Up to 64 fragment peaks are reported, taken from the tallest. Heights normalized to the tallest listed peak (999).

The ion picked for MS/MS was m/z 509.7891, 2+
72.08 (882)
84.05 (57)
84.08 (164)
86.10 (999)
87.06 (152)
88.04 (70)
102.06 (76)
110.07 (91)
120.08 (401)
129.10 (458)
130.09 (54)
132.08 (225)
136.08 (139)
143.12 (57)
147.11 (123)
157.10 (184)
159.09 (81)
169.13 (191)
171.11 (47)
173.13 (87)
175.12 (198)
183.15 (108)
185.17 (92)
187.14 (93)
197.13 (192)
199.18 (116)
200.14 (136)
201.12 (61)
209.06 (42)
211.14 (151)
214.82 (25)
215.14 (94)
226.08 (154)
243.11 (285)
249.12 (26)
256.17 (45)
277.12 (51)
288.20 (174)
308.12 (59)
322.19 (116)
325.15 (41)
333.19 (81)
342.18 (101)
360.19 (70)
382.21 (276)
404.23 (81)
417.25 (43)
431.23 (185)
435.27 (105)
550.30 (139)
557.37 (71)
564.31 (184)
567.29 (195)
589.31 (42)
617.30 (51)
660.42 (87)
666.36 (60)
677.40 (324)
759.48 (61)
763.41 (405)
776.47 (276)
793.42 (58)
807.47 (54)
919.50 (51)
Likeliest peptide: NQVIFELR 0.95
Modified residues: none; Formula: C46H75N13O13; Calculated mass: 1017.5607 Da; Matched intensity: 45%; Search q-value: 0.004; Neutral mass: 1017.564 Da
Peak identities:
86.10 L/I immonium
72.08 V immonium
120.08 F immonium
677.40 y5
243.11 b2
776.47 y6
175.12 y1
564.31 y4
288.20 y2
226.08 b2-17
87.06 a1
342.18 b3
102.06 E immonium
84.05 E-18 immonium
277.12 internal FE
417.25 y3
325.15 b3-17
249.12 internal FE-28
Probable second peptide in the scan: VGVPVYAWK [z=2] - y1 147.11, b2 157.10, b3 256.17, y2 333.19, y3 404.23, y4 567.29, y5 666.36, y6 763.41, y8 919.50

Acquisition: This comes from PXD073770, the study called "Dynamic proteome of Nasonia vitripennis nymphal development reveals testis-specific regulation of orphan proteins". Species of origin: Nasonia vitripennis. Proteins were subjected to digestion with trypsin. The instrument was Q Exactive HF.